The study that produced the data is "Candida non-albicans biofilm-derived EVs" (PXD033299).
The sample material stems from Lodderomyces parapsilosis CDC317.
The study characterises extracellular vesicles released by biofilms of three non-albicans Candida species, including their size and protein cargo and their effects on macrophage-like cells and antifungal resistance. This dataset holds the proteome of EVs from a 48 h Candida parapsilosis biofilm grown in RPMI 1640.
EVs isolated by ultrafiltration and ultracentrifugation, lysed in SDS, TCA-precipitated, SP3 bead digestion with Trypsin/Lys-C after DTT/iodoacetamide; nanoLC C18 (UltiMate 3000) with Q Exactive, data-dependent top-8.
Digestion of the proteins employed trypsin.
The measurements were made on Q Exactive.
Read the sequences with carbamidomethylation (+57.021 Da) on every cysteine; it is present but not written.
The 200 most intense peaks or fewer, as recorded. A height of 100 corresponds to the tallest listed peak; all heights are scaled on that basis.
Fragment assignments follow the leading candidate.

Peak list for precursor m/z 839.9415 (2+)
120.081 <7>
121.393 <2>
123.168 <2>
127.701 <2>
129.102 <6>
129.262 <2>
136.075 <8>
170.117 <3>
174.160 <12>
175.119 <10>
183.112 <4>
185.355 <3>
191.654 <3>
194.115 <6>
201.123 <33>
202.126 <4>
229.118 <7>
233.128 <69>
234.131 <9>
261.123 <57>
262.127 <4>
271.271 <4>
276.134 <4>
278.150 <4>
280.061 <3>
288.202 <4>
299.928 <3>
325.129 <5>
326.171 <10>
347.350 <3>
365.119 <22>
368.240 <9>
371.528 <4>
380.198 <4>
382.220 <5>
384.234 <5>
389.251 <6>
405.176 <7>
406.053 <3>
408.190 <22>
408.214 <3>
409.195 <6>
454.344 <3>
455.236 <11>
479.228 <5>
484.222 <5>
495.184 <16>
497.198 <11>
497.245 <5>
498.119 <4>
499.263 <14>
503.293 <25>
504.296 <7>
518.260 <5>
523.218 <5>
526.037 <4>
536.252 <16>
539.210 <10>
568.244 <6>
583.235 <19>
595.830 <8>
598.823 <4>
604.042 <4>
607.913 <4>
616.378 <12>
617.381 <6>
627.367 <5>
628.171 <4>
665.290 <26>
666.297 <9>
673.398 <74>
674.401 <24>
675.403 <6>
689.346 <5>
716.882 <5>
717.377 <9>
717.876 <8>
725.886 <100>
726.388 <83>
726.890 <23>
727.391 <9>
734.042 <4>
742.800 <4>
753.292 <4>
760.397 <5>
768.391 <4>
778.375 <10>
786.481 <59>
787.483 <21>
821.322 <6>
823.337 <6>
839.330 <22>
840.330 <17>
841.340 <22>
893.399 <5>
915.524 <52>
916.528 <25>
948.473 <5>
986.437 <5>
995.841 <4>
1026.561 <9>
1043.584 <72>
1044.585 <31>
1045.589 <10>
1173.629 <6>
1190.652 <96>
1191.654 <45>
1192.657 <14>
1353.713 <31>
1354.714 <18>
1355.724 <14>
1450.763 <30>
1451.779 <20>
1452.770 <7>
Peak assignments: 175.119: y1 +R, 288.202: y2 +I, 389.251: y3 +T, 503.293: y4 +N, 616.378: y5 +I, 673.398: y6 +G, 786.481: y7 +L, 915.524: y8 +E, 1043.584: y9 +Q, 1190.652: y10 +F, 595.830: y10++, 1353.713: y11 +Y, 1450.763: y12 +P, 725.886: y12++, 229.118: b2 +DI, 326.171: b3 +P, 893.399: b7, 1026.561: y9-NH3, 1173.629: y10-NH3, 716.882: y12-H2O++, 717.377: y12-NH3++, 201.123: a2, 233.128: PY-CO internal, 261.123: PY internal, 276.134: FQ internal, 405.176: FQE internal, 408.190: PYF internal, 518.260: FQEL internal, 536.252: PYFQ internal, 665.290: PYFQE internal, 778.375: PYFQEL internal, 120.081: imm. F, 136.075: imm. Y, 202.126: a2 isotope, 234.131: PY-CO internal isotope, 262.127: PY internal isotope, 409.195: PYF internal isotope, 504.296: y4 isotope, 617.381: y5 isotope, 666.297: PYFQE internal isotope, 674.401: y6 isotope, 675.403: y6 2nd isotope, 717.876: y12-NH3++ isotope, 726.388: y12++ isotope, 726.890: y12++ 2nd isotope, 727.391: y12++ 3rd isotope, 787.483: y7 isotope, 916.528: y8 isotope, 1044.585: y9 isotope, 1045.589: y9 2nd isotope, 1191.654: y10 isotope, 1192.657: y10 2nd isotope, 1354.714: y11 isotope, 1355.724: y11 2nd isotope
Best hit: DIPYFQELGINTIR
Reliability: high
Modified residues: none | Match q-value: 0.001 | Species: Candida parapsilosis | Neutral mass: 1677.868 Da | Residues the ladder does not order: D1-I2